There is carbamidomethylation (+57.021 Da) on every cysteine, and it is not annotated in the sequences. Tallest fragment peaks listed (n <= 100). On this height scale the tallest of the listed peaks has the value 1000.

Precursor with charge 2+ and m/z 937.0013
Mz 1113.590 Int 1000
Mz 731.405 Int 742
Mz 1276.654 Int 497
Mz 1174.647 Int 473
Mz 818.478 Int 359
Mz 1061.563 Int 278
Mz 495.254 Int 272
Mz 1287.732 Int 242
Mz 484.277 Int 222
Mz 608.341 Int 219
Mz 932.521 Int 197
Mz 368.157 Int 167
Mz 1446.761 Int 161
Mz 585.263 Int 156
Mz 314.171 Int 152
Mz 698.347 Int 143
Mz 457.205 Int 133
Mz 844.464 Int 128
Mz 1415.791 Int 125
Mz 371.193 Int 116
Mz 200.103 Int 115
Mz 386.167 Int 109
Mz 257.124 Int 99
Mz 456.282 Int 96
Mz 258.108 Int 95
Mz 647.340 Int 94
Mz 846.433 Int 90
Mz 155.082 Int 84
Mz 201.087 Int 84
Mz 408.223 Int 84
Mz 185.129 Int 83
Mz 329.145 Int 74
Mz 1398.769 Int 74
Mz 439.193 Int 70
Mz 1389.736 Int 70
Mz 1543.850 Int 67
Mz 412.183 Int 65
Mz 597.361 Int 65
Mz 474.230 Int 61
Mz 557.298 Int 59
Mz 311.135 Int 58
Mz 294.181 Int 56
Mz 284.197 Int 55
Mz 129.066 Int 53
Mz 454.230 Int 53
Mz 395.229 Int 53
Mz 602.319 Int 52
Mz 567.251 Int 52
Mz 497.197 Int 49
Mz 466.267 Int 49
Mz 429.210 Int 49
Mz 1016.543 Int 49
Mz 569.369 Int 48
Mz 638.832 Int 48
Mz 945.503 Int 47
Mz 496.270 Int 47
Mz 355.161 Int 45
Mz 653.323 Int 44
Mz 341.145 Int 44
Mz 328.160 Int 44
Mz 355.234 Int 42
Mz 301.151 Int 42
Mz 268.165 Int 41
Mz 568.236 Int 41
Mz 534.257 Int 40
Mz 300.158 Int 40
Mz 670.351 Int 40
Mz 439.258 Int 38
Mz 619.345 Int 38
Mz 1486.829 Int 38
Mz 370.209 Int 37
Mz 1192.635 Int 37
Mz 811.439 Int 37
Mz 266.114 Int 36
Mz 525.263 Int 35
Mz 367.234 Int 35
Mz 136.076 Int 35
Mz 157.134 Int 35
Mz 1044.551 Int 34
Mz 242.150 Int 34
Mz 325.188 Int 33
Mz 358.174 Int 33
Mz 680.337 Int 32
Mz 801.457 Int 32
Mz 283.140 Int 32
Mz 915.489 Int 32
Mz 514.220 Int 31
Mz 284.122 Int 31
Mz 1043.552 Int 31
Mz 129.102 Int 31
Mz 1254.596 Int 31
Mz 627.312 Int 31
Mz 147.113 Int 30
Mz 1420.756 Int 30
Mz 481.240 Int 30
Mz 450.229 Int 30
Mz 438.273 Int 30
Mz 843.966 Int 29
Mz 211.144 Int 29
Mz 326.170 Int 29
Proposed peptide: AGAEGAQIIENPILSNFK via the M+1 peak [high]
Elemental formula: C83H134N22O27
Calculated monoisotopic mass: 1870.9789 Da
Observed mass: 1871.988 Da (M+1 peak)
Order taken from the database: A1-G2, P12-I13
Marked peaks: b2 129.066, y1-H2O 129.102, y1 147.113, b3 200.103, internal-AE 201.087, internal-PI 211.144, internal-QI 242.150, internal-GAQ 257.124, internal-GAE 258.108, y2 294.181, a4 301.151, b4-H2O 311.135, internal-NPI 325.188, b4 329.145, internal-ENP 341.145, internal-QII 355.234, a5 358.174, b5-H2O 368.157, internal-GAQI 370.209, b5 386.167, y3 408.223, a6 429.210, internal-NPIL 438.273, b6-H2O 439.193, internal-IENP 454.230, b6 457.205, y4 495.254, b7-H2O 567.251, b7-NH3 568.236, b7 585.263, y5 608.341, a8 670.351, b8-H2O 680.337, b8 698.347, y7-NH3 801.457, b9 811.439, y7 818.478, y8-NH3 915.489, y8 932.521, y9-H2O 1043.552, y9-H2O isotope 1044.551, y9 1061.563, y10 1174.647, y11 1287.732, y12-NH3 1398.769, y12 1415.791, b15-H2O 1446.761, y13 1486.829, y14 1543.850
Further peaks fit a co-eluting peptide: IAELGIYPAVDPLASTSR, charge 2, m/z 937.01; its peaks: b2 185.129, b3 314.171, y4 450.229, b5 484.277, b6 597.361, y7 731.405, y8 846.433, y9 945.503, y10 1016.543, y11 1113.590, y12 1276.654, y13 1389.736

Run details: The origin of the sample is Segatella baroniae B14. Conditions of this sample: strain: B14; material: cells; medium: M2-B. The digesting enzyme was trypsin. The fragmentation method was HCD, and the measurements were made on Q Exactive HF.